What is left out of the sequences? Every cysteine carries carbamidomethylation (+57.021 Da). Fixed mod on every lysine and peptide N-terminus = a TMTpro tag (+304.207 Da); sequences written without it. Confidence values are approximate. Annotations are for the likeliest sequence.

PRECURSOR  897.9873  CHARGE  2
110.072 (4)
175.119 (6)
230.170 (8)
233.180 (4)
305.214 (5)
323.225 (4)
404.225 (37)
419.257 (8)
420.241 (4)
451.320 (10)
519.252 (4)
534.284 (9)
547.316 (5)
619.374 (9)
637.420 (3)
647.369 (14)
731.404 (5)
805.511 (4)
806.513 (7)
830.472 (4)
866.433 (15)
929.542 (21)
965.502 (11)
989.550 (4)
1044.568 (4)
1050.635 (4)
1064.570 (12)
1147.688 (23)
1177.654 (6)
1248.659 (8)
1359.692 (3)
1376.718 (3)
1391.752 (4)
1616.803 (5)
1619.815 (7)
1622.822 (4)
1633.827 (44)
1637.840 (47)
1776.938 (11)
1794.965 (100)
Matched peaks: 1794.965 p, 404.225 y4, 929.542 y9, 866.433 b5, 1064.570 b7, 965.502 b6, 419.257 b1, 1248.659 y12, 1177.654 b8, 175.119 y1, 305.214 cleaved tag, 547.316 b2, 731.404 y7, 519.252 y5, 830.472 y8, 1391.752 b10, 1044.568 y10, 1376.718 y13, 1359.692 y13-NH3
Putative peptide: NQGFDVVLVDTAGR
Certainty: 99%
Close rivals: n/a
Chemical formula: C72[13C]7H128N20[15N]2O25
Calculated mass: 1793.9597 Da
Error: +0.2 ppm
Intensity explained: 53%
Backbone bonds with an ion: 10 of 13
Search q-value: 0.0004
Stretches of unproven order: G3-F4, T11-G13

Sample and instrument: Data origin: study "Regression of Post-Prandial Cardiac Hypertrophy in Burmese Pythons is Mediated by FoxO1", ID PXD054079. Taxonomy: Python bivittatus. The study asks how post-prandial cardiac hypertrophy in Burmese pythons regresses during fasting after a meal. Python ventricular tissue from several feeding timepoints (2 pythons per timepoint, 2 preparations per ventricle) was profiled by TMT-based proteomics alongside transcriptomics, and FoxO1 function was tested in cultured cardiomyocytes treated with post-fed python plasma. The sample: material: heart ventricle tissue; mixed: pooled feeding timepoints (TMT multiplex). Enzyme used for proteolysis: trypsin. What were the spectra measured on? Q Exactive HF-X. Note that fragments of known charge are reported as if singly charged.